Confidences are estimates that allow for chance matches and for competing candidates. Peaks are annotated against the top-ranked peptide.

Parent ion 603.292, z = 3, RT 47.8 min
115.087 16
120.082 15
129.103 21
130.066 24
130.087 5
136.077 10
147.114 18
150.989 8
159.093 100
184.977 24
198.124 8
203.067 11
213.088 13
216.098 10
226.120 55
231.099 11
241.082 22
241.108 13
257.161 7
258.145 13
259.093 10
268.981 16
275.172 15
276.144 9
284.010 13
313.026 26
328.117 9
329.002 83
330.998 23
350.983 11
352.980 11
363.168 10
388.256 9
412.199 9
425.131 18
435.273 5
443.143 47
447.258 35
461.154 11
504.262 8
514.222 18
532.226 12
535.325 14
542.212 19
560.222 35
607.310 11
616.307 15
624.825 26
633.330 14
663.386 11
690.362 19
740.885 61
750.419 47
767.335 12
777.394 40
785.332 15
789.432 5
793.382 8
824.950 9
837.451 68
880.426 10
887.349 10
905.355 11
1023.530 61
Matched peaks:
147.114 → y1
275.172 → y2
388.256 → y3
535.325 → y4
663.386 → y5
750.419 → y6
837.451 → y7
1023.530 → y8
624.825 → y10++
259.093 → b2
461.154 → b4
560.222 → b5
785.332 → b7
129.103 → y1-H2O
130.087 → y1-NH3
257.161 → y2-H2O
258.145 → y2-NH3
616.307 → y10-NH3++
241.082 → b2-H2O
328.117 → b3-H2O
443.143 → b4-H2O
542.212 → b5-H2O
231.099 → a2
532.226 → a5
198.124 → internal PQ-CO
203.067 → internal SD
216.098 → internal SQ
226.120 → internal PQ
363.168 → internal SQF
412.199 → internal PQW
120.082 → immonium F
159.093 → immonium W
Best candidate: EESDVPQWSSQFLQK
ID confidence: 99%
Molecular formula: C80H118N20O28
Share of listed intensity explained: 55%
Protein match: Abasic site processing protein HMCES (HMCES, Q96FZ2)
Location: 307-321
Organism: Homo sapiens

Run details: Source organism: Homo sapiens. The enzyme used for digestion was trypsin. These are HCD spectra.